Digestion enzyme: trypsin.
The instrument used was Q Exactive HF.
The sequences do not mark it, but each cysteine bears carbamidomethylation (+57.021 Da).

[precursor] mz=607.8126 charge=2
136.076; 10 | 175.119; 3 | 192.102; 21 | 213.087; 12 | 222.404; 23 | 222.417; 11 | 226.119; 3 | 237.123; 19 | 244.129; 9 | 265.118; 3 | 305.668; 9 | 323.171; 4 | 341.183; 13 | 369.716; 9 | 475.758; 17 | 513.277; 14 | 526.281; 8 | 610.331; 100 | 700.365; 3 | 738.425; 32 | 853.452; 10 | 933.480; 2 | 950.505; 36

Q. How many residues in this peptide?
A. Its length is 11 residues.

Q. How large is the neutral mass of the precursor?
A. It comes to 1213.611 Da, via (m/z − 1.00728) × 2.

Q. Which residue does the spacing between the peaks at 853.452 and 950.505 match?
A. Gap 97.053: proline (P), residue mass 97.053.

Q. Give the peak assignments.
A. [(175.119, "y1+"), (513.277, "y5+"), (610.331, "y6+"), (305.668, "y6++"), (738.425, "y7+"), (369.716, "y7++"), (853.452, "y8+"), (950.505, "y9+"), (475.758, "y9++"), (526.281, "y10++"), (265.118, "b2+"), (933.480, "y9-NH3+"), (237.123, "a2+"), (213.087, "internal-PD"), (244.129, "internal-DK"), (341.183, "internal-PDK"), (136.076, "imm Y")]

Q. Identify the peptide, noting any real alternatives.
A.
1. YTPDKPPSGPR: almost certain

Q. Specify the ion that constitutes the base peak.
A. The signal at m/z 610.331 is annotated y6+: the last 6 residues (PPSGPR), charge 1+.

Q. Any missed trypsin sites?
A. Count: 0.

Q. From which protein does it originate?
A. NADP-dependent oxidoreductase domain-containing protein (KK1_035555, A0A151RKD6), residues 265 to 275.

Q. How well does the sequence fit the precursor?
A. Against the calculated m/z of 607.8118, the error is +1.2 ppm.